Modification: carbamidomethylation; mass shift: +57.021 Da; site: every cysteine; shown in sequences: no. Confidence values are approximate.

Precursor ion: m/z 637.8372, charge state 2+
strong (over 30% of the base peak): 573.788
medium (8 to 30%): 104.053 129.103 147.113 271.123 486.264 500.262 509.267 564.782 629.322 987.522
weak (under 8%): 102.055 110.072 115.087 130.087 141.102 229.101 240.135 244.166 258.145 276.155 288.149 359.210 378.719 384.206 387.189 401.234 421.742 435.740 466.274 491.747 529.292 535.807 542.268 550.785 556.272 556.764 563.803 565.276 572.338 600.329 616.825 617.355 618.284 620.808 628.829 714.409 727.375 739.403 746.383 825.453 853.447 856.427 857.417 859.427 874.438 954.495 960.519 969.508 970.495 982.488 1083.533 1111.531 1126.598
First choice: MRIQARNEEK (secure)
Modified residues: none; Formula: C51H91N19O17S; Theoretical neutral mass: 1273.6561 Da; Precursor mass error: +2.9 ppm; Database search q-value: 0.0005; Protein: Myb-binding protein 1A (Mybbp1a, Q7TPV4); Location: 801-810; Species: Mus musculus; Neutral mass: 1273.660 Da
Peaks accounted for: 102.055 [imm E], 104.053 [imm M], 129.103 [y1-H2O], 130.087 [y1-NH3], 147.113 [y1], 258.145 [y2-H2O], 271.123 [b2-NH3], 276.155 [y2], 288.149 [b2], 378.719 [b6++], 384.206 [b3-NH3], 387.189 [y3-H2O], 401.234 [b3], 435.740 [b7++], 491.747 [b8-NH3++], 500.262 [b8++], 529.292 [b4], 556.272 [b9-NH3++], 563.803 [y9-NH3++], 564.782 [b9++], 572.338 [a5], 600.329 [b5], 628.829 [p-H2O++], 629.322 [p-NH3++], 739.403 [b6-NH3], 746.383 [y6], 853.447 [b7-NH3], 856.427 [y7-H2O], 857.417 [y7-NH3], 874.438 [y7], 969.508 [y8-H2O], 970.495 [y8-NH3], 982.488 [b8-NH3], 987.522 [y8], 1111.531 [b9-NH3], 1126.598 [y9-NH3]

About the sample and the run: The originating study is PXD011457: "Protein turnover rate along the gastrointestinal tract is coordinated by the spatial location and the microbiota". Sample origin: Mus musculus. Recorded for this sample: fraction: SAX fraction pH 11. Enzyme used for proteolysis: trypsin. Fragmentation = HCD.